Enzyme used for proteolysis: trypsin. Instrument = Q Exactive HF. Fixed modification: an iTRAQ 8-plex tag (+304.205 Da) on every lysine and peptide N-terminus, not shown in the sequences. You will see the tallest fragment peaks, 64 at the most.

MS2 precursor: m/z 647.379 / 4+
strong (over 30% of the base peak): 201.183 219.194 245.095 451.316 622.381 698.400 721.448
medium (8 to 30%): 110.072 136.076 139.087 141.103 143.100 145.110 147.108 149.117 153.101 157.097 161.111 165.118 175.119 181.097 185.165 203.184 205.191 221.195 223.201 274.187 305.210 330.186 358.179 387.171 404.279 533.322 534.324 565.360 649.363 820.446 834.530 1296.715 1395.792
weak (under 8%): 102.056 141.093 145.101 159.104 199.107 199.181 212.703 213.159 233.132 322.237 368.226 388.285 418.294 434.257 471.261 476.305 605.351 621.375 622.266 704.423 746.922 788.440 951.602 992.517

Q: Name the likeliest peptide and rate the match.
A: VKDTEDVPM[Oxidation]ILVGNK - 99%

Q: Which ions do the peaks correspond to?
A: 451.316: y1, 565.360: y2, 622.381: y3, 721.448: y4, 834.530: y5, 404.279: b1, 951.602: b3, 476.305: b3++, 1296.715: b6, 1395.792: b7, 698.400: b7++, 746.922: b8++, 820.446: b9++, 605.351: y3-NH3, 704.423: y4-NH3, 358.179: PM[Oxidation]I internal, 471.261: PM[Oxidation]IL internal, 102.056: immonium E, 305.210: cleaved tag

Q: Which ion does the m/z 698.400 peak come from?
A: Peak m/z 698.400 -> b7++: the first 7 residues (VKDTEDV), charge 2+.

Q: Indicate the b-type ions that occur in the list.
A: b1, b3, b6, b7, b8 and b9.